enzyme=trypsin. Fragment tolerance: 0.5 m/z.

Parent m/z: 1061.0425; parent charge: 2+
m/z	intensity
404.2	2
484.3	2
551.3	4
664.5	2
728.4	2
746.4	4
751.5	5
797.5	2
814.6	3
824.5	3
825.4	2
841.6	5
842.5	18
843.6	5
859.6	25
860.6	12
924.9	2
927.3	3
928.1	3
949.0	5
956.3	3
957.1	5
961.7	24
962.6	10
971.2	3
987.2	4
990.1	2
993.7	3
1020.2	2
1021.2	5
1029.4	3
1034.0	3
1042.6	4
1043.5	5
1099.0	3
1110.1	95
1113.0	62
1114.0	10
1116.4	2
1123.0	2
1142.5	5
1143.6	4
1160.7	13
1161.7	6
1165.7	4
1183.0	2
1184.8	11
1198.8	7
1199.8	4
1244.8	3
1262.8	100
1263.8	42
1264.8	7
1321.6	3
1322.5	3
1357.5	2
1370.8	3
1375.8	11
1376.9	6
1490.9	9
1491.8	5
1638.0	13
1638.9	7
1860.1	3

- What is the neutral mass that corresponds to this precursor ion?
  Subtract 1.00728 from the m/z and multiply the result by 2: 2120.070 Da.

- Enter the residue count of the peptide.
  Its length is 20 residues.

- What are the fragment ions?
  1262.8	y12
1263.8	y12 M+1
859.6	b8
961.7	y9
842.5	b8-17
1638.0	y15
1160.7	b11
860.6	b8 M+1
1375.8	y13
962.6	y9 M+1
1490.9	y14
1638.9	y15 M+1
1161.7	b11 M+1
1376.9	y13 M+1
751.5	y7
841.6	b8-18
843.6	b8-17 M+1
1491.8	y14 M+1
1165.7	y11
746.4	b7
551.3	y5
1370.8	b13
1244.8	y12-18
1860.1	b18
484.3	b5
990.1	y18^2
728.4	b7-18
664.5	y6
404.2	y4

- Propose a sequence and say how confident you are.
  AANQVFDLPGM[Oxidation]PLSLFAASR, probability 99%

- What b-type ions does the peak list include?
  b5, b7, b8, b11, b13 and b18.

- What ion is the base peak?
  The signal at m/z 1262.8 corresponds to y12, namely the last 12 residues (PGMPLSLFAASR), charge 1+.

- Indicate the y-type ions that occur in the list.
  y4, y5, y6, y7, y9, y11, y12, y13, y14, y15 and y18.